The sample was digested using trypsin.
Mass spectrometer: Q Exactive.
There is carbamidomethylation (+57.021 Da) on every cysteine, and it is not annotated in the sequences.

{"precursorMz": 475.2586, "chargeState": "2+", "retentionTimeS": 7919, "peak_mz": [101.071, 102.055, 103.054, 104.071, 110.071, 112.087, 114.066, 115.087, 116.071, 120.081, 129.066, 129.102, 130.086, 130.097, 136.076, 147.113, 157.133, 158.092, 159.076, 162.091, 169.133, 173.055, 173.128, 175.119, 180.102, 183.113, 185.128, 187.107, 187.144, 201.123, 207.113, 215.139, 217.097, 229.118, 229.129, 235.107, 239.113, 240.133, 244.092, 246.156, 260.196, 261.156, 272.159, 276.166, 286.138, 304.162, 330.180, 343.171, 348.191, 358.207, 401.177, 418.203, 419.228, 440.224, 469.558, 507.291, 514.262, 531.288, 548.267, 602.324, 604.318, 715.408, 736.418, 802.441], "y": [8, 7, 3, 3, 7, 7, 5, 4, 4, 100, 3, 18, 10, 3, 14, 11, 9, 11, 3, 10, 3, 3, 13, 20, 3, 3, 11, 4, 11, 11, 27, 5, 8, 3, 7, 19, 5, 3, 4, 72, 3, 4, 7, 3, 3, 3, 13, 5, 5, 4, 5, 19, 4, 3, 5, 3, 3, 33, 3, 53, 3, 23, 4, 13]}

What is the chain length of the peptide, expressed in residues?
Residues: 9.

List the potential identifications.
FSIALGDAR
Posterior probability: 99%

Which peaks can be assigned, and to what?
[(175.119, "y1"), (246.156, "y2"), (418.203, "y4"), (531.288, "y5"), (602.324, "y6"), (715.408, "y7"), (358.207, "y7^2+"), (802.441, "y8"), (235.107, "b2"), (348.191, "b3"), (419.228, "b4"), (158.092, "y1-17"), (229.129, "y2-17"), (343.171, "y3-18"), (401.177, "y4-17"), (514.262, "y5-17"), (217.097, "b2-18"), (330.180, "b3-18"), (207.113, "a2"), (157.133, "IA-28 internal"), (173.055, "GD internal"), (173.128, "SI-28 internal"), (183.113, "SI-18 internal"), (185.128, "IA internal"), (201.123, "SI internal"), (244.092, "GDA internal"), (272.159, "SIA internal"), (286.138, "LGD internal"), (112.087, "imm. R-17"), (120.081, "imm. F")]

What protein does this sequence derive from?
Immunoglobulin I-set domain containing protein (Bm2092, A0A4E9FFJ6), residues 5343 to 5351 (other genes whose proteins hold it: 1).